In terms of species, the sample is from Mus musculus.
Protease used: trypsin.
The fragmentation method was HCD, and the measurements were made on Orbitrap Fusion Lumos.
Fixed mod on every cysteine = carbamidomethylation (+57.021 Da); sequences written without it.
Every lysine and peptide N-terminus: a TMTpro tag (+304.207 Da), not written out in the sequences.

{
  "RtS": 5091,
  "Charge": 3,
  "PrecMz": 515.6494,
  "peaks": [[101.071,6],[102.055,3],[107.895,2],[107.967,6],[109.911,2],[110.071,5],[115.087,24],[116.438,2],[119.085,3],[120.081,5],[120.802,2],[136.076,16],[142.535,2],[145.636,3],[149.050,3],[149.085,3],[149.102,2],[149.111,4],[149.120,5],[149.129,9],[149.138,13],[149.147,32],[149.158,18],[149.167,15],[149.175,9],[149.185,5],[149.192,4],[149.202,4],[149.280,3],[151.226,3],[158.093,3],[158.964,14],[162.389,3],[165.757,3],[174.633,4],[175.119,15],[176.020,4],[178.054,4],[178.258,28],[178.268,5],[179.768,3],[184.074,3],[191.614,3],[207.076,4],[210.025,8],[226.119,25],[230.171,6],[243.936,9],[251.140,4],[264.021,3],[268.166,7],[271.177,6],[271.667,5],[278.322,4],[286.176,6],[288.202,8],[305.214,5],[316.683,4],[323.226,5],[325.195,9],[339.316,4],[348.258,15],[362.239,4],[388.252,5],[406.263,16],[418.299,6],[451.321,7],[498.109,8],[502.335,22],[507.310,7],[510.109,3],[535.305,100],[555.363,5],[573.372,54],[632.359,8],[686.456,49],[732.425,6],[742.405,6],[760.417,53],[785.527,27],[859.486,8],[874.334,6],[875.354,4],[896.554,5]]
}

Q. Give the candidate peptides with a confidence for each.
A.
- TEPQVLATLLR - 0.99

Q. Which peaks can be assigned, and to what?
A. 101.07 is immonium Q; 102.06 is immonium E; 158.09 is y1-NH3; 175.12 is y1; 226.12 is int(PQ); 268.17 is int(LAT-H2O); 271.18 is y2-NH3; 286.18 is int(LAT); 288.20 is y2; 305.21 is whole tag; 406.26 is b1; 502.34 is y4; 507.31 is a2; 535.31 is b2; 555.36 is y5-H2O; 573.37 is y5; 632.36 is b3; 686.46 is y6; 732.43 is a4; 742.41 is b4-H2O; 760.42 is b4; 785.53 is y7; 859.49 is b5; 896.55 is y8-NH3